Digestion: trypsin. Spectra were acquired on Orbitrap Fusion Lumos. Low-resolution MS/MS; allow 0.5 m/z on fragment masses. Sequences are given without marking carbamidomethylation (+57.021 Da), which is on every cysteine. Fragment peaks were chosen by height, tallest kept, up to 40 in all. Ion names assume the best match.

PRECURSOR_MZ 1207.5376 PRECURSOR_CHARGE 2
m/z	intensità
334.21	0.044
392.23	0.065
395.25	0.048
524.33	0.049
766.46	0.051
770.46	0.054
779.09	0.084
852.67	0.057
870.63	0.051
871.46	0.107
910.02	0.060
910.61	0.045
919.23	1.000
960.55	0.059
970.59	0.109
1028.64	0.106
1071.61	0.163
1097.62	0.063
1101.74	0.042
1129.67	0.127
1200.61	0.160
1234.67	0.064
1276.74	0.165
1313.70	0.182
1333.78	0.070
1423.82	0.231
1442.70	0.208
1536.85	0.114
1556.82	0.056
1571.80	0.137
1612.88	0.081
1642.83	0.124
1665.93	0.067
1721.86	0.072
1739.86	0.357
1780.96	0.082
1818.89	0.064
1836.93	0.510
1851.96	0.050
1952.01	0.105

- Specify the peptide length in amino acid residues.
  Length: 21 residues.

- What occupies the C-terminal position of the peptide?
  The residue is aspartate (D).

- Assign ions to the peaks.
  770.46  y_6
871.46  y_7 +T
970.59  y_8 +V
1071.61  y_9 +T
1200.61  y_10 +E
1313.70  y_11 +L
1442.70  y_12 +E
1571.80  y_13 +E
1642.83  y_14 +A
1739.86  y_15 +P
870.63  y_15^2
1836.93  y_16 +P
919.23  y_16^2
1952.01  y_17 +D
334.21  b_3 +DAF
392.23  y_3-18
1721.86  y_15-18
1818.89  y_16-18
910.02  y_16-18^2

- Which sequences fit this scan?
  * DAFEDPPAEELETVTRFGEFD	99%

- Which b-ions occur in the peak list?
  b3.

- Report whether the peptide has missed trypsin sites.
  The sequence shows 1: after R16.